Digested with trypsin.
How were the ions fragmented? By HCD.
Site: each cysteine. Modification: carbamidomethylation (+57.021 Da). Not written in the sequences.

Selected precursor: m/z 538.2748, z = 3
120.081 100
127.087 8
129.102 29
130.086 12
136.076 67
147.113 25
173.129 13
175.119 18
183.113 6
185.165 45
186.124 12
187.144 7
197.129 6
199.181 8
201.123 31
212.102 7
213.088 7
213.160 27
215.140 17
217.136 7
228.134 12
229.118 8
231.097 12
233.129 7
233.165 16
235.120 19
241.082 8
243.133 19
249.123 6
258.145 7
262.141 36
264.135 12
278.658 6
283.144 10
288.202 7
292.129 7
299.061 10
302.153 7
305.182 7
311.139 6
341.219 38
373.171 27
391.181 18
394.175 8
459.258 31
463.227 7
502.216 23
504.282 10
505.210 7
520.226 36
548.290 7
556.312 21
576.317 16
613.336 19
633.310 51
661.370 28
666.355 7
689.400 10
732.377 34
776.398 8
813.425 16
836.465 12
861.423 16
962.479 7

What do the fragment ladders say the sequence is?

The precursor is at m/z 538.2748, its charge is 3+, and its neutral mass is 1611.803 Da.

Reading the y ions from the C-terminus, with water plus a proton (19.018) as the start:
y1 147.113: +128.095 = K
y2 262.141: +115.028 = D
y3 391.181: +129.040 = E
y4 520.226: +129.045 = E
y5 633.310: +113.084 = L/I
y6 732.377: +99.067 = V
y7 861.423: +129.046 = E
From the final y ion to the full peptide (MH+): 751.39 = an open gap

With a proton (1.007) as the starting point, the b ladder from the N-terminus reads:
b2 213.160: +212.153 = maybe L/I + V; order not shown
b3 341.219: +128.059 = Q
b4 504.282: +163.063 = Y

From b 504.282, y 861.423 and the neutral mass: 248.11 = maybe F + T; order not shown

Reading, N- to C-terminus: [212.153]QY[248.11]EVLEEDK (unresolved stretches are given as masses). L = Leu or Ile.

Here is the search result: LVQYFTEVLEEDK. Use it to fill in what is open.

The gap of 212.153 is LV, calculated 212.152.
The gap of 248.11 is FT, calculated 248.116.
Whole peptide: calculated 1611.803 Da, measured 1611.803.

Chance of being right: 99%
Annotated peaks: 120.081 immonium F, 136.076 immonium Y, 633.310 y5, 185.165 a2, 341.219 b3, 520.226 y4, 262.141 y2, 732.377 y6, 129.102 y1-H2O, 373.171 y3-H2O, 213.160 b2, 147.113 y1, 502.216 y4-H2O, 243.133 internal-LE, 391.181 y3, 215.140 internal-LE-CO, 861.423 y7, 264.135 internal-QY-CO, 231.097 internal-TE, 130.086 y1-NH3, 228.134 internal-VQ, 283.144 internal-YF-CO, 504.282 b4, 292.129 internal-QY, 213.088 internal-TE-H2O, 249.123 internal-FT, 311.139 internal-YF
Probable co-eluting peptide: DLPHLLFYGPPGTGK [z=3] - 229.118 b2, 305.182 y3, 459.258 y5, 463.227 b4, 556.312 y6, 576.317 b5, 689.400 b6, 776.398 y8, 836.465 b7